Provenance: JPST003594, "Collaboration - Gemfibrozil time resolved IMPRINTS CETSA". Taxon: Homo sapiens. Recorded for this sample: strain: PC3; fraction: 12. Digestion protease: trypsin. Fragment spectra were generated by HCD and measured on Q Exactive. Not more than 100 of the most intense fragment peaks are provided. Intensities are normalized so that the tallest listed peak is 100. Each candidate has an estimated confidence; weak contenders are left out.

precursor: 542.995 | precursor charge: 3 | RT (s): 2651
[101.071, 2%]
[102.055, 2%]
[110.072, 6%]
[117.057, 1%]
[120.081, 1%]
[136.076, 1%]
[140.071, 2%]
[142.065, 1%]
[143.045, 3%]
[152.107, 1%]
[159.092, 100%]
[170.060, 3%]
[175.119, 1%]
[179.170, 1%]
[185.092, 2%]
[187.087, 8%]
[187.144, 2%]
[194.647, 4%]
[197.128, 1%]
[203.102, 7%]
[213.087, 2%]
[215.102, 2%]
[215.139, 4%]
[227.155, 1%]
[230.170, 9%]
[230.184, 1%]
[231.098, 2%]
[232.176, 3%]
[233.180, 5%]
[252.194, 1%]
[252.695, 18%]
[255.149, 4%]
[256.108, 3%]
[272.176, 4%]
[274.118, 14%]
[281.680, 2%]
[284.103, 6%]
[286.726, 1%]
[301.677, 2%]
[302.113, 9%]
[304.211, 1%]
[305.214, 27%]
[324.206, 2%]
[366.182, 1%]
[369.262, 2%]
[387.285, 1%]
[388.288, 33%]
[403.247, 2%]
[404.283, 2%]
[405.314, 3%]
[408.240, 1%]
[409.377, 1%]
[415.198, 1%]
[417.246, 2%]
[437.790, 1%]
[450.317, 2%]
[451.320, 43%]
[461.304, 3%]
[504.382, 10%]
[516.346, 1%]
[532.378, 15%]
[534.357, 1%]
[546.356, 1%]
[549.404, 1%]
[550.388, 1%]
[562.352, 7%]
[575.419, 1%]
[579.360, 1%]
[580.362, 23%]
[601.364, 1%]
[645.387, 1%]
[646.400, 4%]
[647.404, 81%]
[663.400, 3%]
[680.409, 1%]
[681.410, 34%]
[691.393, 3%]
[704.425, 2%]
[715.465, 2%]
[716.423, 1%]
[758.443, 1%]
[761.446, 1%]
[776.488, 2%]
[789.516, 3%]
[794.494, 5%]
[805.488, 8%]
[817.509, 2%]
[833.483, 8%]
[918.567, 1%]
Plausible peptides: {"[Acetyl]-MK[TMTpro]NLLTEK[TMTpro]": "highly likely"}
PTMs: acetylation on the N-terminus, a TMTpro tag on K2 and a TMTpro tag on K8
Molecular formula: C60[13C]14H129N13[15N]4O20S
Cleavages seen: 4 of 7
Protein match: Protein SFI1 homolog (SFI1, A8K8P3)
Location: 1-8
Species: Homo sapiens
Order not shown by the fragments: M1-L4
Identified fragments: imm(E) = 102.06, y(2)-18(2+) = 281.68, intact tag = 305.21, b(4)-18(2+) = 408.24, b(4)(2+) = 417.25, y(1) = 451.32, y(2)-18 = 562.35, y(2) = 580.36, y(3)-18 = 663.40, y(3) = 681.41, y(4)-18 = 776.49, y(4) = 794.49, a(4) = 805.49, b(4) = 833.48